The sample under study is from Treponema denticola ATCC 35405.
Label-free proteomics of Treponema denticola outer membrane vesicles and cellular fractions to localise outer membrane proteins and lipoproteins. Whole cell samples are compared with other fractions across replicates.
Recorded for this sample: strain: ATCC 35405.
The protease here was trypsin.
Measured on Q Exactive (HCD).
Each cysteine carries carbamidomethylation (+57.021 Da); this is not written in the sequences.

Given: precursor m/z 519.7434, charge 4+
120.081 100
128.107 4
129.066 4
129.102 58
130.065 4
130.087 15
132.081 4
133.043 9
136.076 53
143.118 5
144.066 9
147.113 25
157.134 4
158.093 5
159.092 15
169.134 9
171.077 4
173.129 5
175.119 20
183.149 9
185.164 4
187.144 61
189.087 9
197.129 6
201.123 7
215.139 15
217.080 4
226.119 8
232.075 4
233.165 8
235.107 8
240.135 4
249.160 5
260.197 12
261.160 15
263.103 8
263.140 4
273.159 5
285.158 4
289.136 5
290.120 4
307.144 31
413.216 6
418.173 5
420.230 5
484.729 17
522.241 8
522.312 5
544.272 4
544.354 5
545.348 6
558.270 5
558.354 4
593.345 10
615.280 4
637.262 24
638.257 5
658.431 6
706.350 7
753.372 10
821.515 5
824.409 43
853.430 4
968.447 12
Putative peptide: RKEYEFDFNPIDSQCK
How sure: firm, 99%
Other candidates: nothing close
Formula: C91H134N24O30S
Monoisotopic mass: 2074.9418 Da
Mass error: +1.3 ppm
Share of listed intensity explained: 49%
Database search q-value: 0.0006
Protein match: Queuine tRNA-ribosyltransferase (tgt, Q73QK5)
Species: Treponema denticola
Precursor neutral mass: 2074.944 Da
Residues whose order the peaks leave open: R1-E5, P10-I11, S13-Q14
Ion assignments: imm. F at 120.08, y1-H2O+ at 129.10, imm. Y at 136.08, y2+ at 307.14, y1+ at 147.11, y5+ at 637.26, b7++ at 484.73, y1-NH3+ at 130.09, b7+ at 968.45, imm. C(cam) at 133.04, y4+ at 522.24, b5+ at 706.35, y3-NH3+ at 418.17, y2-H2O+ at 289.14, b8++ at 558.27, b6+ at 853.43, b9++ at 615.28, y2-NH3+ at 290.12